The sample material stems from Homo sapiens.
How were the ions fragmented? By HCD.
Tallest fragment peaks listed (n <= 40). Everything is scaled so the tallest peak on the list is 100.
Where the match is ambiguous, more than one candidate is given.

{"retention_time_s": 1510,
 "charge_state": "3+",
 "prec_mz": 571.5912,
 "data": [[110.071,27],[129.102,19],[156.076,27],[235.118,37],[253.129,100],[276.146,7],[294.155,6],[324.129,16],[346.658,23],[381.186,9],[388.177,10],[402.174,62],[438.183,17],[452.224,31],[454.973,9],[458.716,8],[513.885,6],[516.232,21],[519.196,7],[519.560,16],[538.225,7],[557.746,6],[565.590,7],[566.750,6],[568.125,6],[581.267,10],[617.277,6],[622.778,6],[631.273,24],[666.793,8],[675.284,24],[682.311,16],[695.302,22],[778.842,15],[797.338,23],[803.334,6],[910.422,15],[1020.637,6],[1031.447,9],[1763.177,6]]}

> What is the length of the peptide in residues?
The peptide has 16 residues.

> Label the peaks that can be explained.
y1 +H at 156.076 | y2 +P at 253.129 | y4 +GA at 381.186 | y5 +A at 452.224 | y6 +E at 581.267 | y7 +T at 682.311 | y8 +D at 797.338 | y9 +L at 910.422 | y14 2+ at 778.842 | y14 3+ at 519.560 | b3 +GVH at 294.155 | b5 +ED at 538.225 | b6 +H at 675.284 | b7 +Q at 803.334 | b7 2+ at 402.174 | b8 2+ +L at 458.716 | b9 +D at 1031.447 | b9 2+ at 516.232 | b10 2+ +T at 566.750 | b11 2+ +E at 631.273 | b12 2+ +A at 666.793 | b13 2+ +G at 695.302 | y2-H2O at 235.118 | b3-H2O at 276.146 | b10-H2O 2+ at 557.746 | a2 at 129.102 | p-H2O 3+ at 565.590 | int HEDH at 519.196 | imm(H) at 110.071

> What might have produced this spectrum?
GVHEDHQLDTEAGAPH
Confidence in the match: 99%